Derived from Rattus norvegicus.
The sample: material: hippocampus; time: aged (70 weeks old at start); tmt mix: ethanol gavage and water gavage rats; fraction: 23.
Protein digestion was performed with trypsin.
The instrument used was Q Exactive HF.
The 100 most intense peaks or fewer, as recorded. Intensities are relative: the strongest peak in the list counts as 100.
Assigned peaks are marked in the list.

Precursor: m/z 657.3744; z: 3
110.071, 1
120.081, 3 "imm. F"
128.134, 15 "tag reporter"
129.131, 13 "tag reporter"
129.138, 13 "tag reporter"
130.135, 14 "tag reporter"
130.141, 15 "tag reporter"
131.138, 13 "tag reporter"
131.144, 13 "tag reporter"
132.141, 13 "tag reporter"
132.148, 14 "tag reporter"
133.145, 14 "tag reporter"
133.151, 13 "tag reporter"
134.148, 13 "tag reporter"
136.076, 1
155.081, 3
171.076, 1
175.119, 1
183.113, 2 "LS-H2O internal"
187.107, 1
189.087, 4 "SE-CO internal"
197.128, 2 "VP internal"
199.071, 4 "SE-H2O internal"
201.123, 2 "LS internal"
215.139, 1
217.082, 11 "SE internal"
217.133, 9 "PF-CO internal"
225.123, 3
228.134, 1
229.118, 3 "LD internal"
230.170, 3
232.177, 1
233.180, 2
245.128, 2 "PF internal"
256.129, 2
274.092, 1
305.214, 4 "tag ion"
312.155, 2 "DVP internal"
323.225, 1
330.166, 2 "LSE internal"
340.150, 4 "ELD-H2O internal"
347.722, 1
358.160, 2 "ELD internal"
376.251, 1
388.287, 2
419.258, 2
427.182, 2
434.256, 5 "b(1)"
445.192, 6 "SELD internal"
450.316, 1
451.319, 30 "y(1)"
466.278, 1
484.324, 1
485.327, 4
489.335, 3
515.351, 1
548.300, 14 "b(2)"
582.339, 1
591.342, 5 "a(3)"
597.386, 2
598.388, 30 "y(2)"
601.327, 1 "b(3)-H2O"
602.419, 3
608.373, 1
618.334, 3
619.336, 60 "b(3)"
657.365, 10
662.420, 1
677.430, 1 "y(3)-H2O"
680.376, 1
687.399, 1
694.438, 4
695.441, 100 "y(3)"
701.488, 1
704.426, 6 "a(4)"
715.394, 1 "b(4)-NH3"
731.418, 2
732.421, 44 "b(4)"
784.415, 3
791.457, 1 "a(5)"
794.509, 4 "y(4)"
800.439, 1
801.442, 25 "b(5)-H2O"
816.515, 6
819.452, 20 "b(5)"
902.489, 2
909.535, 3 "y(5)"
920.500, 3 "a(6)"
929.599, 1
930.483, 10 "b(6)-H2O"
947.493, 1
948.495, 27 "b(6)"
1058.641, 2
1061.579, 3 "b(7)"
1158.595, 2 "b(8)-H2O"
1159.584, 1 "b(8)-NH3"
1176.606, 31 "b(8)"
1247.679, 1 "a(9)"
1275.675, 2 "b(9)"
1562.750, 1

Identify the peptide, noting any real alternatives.
(tmtpro)-ENALSELDVPFK(tmtpro)
Probability: 99%

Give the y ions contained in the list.
y1, y2, y3, y4 and y5.

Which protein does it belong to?
Vacuolar protein sorting 13 homolog C (Vps13c, A0A8I5ZMR7), residues 45 to 56.

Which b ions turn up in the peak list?
b1, b2, b3, b4, b5, b6, b7, b8 and b9.